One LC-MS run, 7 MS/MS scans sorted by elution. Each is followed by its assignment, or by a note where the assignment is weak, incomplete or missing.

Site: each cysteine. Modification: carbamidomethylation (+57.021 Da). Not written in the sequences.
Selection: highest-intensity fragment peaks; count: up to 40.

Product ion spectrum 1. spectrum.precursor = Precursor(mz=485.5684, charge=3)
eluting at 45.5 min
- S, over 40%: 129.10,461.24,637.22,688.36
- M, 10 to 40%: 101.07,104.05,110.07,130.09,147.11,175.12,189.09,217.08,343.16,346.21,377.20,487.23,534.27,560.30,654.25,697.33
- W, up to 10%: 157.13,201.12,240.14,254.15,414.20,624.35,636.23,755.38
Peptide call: QGDHSEIGAVDAQK, fair, 65%; alternatively QGDHSELGAVDAQK, speculative, 25%
These differ only by I and L, which have the same mass.
Fragment assignments (top candidate): 147.11: y(1) +K | 346.21: y(3) +AQ | 461.24: y(4) +D | 560.30: y(5) +V | 688.36: y(7) +GA | 654.25: b(6) | 129.10: y(1)-H2O | 130.09: y(1)-NH3 | 636.23: b(6)-H2O | 637.22: b(6)-NH3 | 101.07: a(1) | 189.09: int SE-CO | 217.08: int SE | 343.16: int GAVD | 414.20: int VDAQ | 110.07: immonium H

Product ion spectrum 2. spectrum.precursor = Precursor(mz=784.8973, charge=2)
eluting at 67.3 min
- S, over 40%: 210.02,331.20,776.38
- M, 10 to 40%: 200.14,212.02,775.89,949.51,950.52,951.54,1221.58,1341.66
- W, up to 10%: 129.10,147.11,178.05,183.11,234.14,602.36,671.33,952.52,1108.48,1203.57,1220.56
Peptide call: QVGGNCTHLGTIPSK, good, 90%
Calculated monoisotopic mass: 1567.7777 Da
Fragment assignments: 147.11: y(1) +K | 234.14: y(2) +S | 331.20: y(3) +P | 602.36: y(6) +GTI | 1341.66: y(13) | 671.33: y(13)²⁺ | 129.10: y(1)-H2O | 1108.48: b(11)-NH3 | 1221.58: b(12)-NH3 | 200.14: a(2) | 775.89: prec-H2O²⁺ | 776.38: prec-NH3²⁺

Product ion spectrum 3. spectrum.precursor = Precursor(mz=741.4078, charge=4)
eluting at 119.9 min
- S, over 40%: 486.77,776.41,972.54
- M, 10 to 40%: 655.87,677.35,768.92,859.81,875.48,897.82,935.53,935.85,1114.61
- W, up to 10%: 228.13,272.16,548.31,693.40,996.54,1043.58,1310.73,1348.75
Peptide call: SALNSAVVEKVEAKPEPVAAPVVEDASKK, good, 90%
Calculated monoisotopic mass: 2961.6023 Da
Fragment assignments: 548.31: y(5) | 677.35: y(6) +E | 776.41: y(7) +V | 875.48: y(8) +V | 972.54: y(9) +P | 486.77: y(9)²⁺ | 1043.58: y(10) +A | 1114.61: y(11) +A | 1310.73: y(13) +PV | 655.87: y(13)²⁺ | 768.92: y(15)²⁺ +PE | 859.81: y(25)³⁺ | 897.82: y(26)³⁺ +N | 935.53: y(27)³⁺ +L | 272.16: b(3) +SAL | 228.13: int LN

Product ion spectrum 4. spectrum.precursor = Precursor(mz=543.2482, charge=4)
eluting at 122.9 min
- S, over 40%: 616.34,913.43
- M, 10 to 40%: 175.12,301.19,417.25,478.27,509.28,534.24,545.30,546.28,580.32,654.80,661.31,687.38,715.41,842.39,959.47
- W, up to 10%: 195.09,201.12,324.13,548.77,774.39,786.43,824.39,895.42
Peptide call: VEGHEYFPDHGQLDGQWR, good, 90%
Calculated monoisotopic mass: 2168.9664 Da
Fragment assignments: 175.12: y(1) +R | 546.28: y(4) +GQW | 661.31: y(5) +D | 774.39: y(6) +L | 959.47: y(8) +GQ | 548.77: y(9)²⁺ +H | 654.80: y(11)²⁺ +PD | 201.12: a(2) | 324.13: int EGH

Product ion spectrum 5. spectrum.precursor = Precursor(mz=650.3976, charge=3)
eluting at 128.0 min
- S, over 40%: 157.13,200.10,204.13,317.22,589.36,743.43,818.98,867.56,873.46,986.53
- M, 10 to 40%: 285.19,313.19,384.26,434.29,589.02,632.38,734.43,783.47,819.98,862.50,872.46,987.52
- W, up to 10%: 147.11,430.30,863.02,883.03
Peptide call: ALKAVVDKEQPQLVILGK, good, 90%
Calculated monoisotopic mass: 1948.1721 Da
Fragment assignments: 147.11: y(1) +K | 204.13: y(2) +G | 317.22: y(3) +L | 430.30: y(4) +I | 867.56: y(8) | 434.29: y(8)²⁺ | 783.47: y(14)²⁺ | 818.98: y(15)²⁺ +A | 883.03: y(16)²⁺ +K | 589.02: y(16)³⁺ | 384.26: b(4) | 157.13: a(2) | 589.36: y(16)³⁺+i

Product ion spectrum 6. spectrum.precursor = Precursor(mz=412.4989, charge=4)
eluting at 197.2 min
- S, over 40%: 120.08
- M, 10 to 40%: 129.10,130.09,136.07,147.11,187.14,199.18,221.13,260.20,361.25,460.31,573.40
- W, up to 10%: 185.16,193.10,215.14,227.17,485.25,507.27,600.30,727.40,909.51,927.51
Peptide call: LIDGKEAVTFLVTIK, firm, 99%
Calculated monoisotopic mass: 1645.9655 Da
Fragment assignments: 147.11: y(1) +K | 260.20: y(2) +I | 361.25: y(3) +T | 460.31: y(4) +V | 573.40: y(5) +L | 227.17: b(2) +LI | 727.40: b(7) | 927.51: b(9) +VT | 129.10: y(1)-H2O | 130.09: y(1)-NH3 | 199.18: a(2) | 187.14: int TI-CO | 215.14: int TI | 120.08: immonium F

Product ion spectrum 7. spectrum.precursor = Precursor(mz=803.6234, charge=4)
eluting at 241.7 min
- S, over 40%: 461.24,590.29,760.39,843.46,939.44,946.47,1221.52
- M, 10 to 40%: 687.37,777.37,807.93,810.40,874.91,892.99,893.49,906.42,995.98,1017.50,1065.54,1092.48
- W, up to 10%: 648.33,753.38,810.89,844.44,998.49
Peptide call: KGFDSLEEADELEEDMLDKAWGLEAQSR, firm, 99%
Calculated monoisotopic mass: 3210.4663 Da
Fragment assignments: 461.24: y(4) | 590.29: y(5) +E | 760.39: y(7) +GL | 946.47: y(8) +W | 1017.50: y(9) +A | 687.37: y(12)²⁺ +LDK | 810.40: y(14)²⁺ +DM | 874.91: y(15)²⁺ +E | 939.44: y(16)²⁺ +E | 995.98: y(17)²⁺ +L | 648.33: b(6) | 777.37: b(7) +E | 906.42: b(8) +E | 1092.48: b(10) +AD | 1221.52: b(11) +E

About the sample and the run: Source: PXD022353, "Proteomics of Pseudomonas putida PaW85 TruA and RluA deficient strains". The specimen is from Pseudomonas putida KT2440. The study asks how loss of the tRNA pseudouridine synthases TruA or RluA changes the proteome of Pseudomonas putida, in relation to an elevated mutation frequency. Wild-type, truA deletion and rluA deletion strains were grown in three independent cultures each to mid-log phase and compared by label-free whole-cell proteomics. Experimental condition: strain: PaW85 (KT2440 isogenic); material: whole cells; genotype: wild type; medium: M9 glucose + casamino acids; time: mid-log phase. Proteolysis was carried out with trypsin. Measured on LTQ Orbitrap XL.